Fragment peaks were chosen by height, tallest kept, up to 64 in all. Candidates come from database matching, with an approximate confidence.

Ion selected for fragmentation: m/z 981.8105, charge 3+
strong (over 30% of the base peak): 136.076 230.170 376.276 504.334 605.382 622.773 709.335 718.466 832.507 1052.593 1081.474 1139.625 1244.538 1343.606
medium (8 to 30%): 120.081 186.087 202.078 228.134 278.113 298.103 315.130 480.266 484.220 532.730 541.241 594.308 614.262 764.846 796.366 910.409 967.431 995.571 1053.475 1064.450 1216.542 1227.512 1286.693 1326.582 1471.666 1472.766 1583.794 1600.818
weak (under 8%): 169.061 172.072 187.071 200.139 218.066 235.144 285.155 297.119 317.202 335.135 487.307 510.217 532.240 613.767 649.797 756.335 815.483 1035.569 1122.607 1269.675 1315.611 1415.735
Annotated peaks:
120.081,F immonium
136.076,Y immonium
169.061,int(GE-H2O)
172.072,int(NG)
186.087,int(QG)
187.071,int(GE)
200.139,int(VQ-CO)
228.134,int(VQ)
230.170,tag ion
278.113,int(YN)
285.155,int(VQG)
297.119,int(QGE-H2O)
315.130,int(QGE)
317.202,b1
335.135,int(GNY)
376.276,y1
480.266,b2
487.307,y2-NH3
504.334,y2
594.308,b3
605.382,y3
709.335,b4
718.466,y4
796.366,b5
815.483,y5-NH3
832.507,y5
910.409,b6
967.431,b7
995.571,y6
1035.569,y7-NH3
1052.593,y7
1053.475,a8
1064.450,b8-NH3
1081.474,b8
1122.607,y8-NH3
1139.625,y8
1216.542,a9
1227.512,b9-NH3
1244.538,b9
1269.675,y9-NH3
1286.693,y9
1315.611,a10
1326.582,b10-NH3
1343.606,b10
1415.735,y10
1471.666,b11
1472.766,y11
1583.794,y12-NH3
1600.818,y12
Candidates: {"[TMT6plex]-SYNDSNGNYVQGEFSGYNLTQK[TMT6plex]": 0.99}
Modifications: a TMT 6/10/11-plex tag on the N-terminus and a TMT 6/10/11-plex tag on K22; Chemical formula: C123[13C]8H193N31[15N]2O44; Precursor mass error: +0.3 ppm; Neutral mass: 2942.410 Da; Residues whose order the peaks leave open: none

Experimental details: Species: Chryseobacterium sp. P567. Enzyme: trypsin. Precursors were fragmented using HCD; instrument: Orbitrap Exploris 480.